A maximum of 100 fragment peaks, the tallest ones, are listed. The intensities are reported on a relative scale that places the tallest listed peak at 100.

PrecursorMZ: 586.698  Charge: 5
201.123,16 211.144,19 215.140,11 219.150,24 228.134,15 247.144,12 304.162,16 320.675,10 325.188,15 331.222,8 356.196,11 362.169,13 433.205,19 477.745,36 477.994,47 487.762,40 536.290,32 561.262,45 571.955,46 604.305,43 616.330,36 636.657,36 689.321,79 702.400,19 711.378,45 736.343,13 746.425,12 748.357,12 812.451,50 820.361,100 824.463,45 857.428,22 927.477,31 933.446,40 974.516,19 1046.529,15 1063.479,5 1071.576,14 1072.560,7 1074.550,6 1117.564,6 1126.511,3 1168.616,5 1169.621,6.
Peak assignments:
m/z 974.516: y9
m/z 487.762: y9++
m/z 1071.576: y10 +P
m/z 536.290: y10++
m/z 1168.616: y11 +P
m/z 215.140: b2 +LT
m/z 433.205: b4 +MS
m/z 561.262: b6 +AG
m/z 857.428: y18-H2O++
m/z 1074.550: y23-NH3++
m/z 1169.621: y11 M+1
Proposed peptide: LTMSAGGFAAPGHSAGGPPPPPPPLGPHSNR, weak
Observed mass: 2928.454 Da
Apparently also in the isolation window: LAQQQAALLMQQEER (3+, m/z 586.31): y2 304.162, y5 689.321, b7 711.378, y6 820.361, b8 824.463, y7 933.446, y8 1046.529, y9 1117.564

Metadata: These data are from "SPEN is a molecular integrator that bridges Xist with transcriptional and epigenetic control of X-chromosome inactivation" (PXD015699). The sample derives from Mus musculus. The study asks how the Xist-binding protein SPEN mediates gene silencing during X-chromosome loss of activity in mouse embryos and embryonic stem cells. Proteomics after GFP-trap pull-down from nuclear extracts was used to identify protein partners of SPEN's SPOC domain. The sample: material: nuclear extract; extract: GFP-trap immunoprecipitate. Digest: trypsin. The spectra come from Q Exactive HF-X, and fragmentation was by HCD.